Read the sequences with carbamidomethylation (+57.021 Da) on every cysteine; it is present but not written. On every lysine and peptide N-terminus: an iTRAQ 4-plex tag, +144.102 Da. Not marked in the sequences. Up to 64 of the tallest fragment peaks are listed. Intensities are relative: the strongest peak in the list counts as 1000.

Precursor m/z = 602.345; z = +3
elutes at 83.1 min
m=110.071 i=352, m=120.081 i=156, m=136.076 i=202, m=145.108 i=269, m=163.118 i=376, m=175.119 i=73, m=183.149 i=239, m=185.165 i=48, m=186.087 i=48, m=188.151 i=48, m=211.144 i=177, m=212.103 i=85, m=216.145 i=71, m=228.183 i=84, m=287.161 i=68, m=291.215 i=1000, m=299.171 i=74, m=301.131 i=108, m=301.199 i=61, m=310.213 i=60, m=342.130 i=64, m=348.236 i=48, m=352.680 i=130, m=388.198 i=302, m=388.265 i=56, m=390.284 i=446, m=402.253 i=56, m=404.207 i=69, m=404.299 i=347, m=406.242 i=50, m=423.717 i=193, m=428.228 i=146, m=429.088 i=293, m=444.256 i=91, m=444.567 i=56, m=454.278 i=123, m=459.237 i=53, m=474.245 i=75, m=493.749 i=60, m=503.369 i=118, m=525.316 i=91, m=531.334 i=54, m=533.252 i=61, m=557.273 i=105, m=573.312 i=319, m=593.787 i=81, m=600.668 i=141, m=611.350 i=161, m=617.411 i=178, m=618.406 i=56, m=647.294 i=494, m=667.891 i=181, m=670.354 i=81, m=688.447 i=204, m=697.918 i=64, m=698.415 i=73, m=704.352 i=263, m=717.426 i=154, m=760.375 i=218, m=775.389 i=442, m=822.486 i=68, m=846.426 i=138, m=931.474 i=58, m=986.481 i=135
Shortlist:
- SQNVMAAASIANIVK - confident, 99%
Mods: only the fixed ones | Chemical formula: C72[13C]6H137N21[15N]2O23S | Source protein: T-complex protein 1 subunit alpha (TCP1, P17987) | Location: 19-33 | Measured neutral mass: 1804.013 Da | Order not fixed by the main ion series: S1-N3, A8-I10
Assigned peaks:
whole tag: 145.108
y1: 291.215
internal IAN: 299.171
y2: 390.284
b3: 474.245
y3: 503.369
b4: 573.312
y4: 617.411
y5: 688.447
b5: 704.352
b6: 775.389
b7: 846.426
b9-H2O: 986.481

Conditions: Sample species: Homo sapiens. Experimental condition: strain: HCT116; material: cells; health: colorectal cancer; itraq mix: metastatic clone (116, 117) vs non-metastatic parent clone (114, 115). The digest was prepared with trypsin. Mass spectrometer used: LTQ Orbitrap Velos.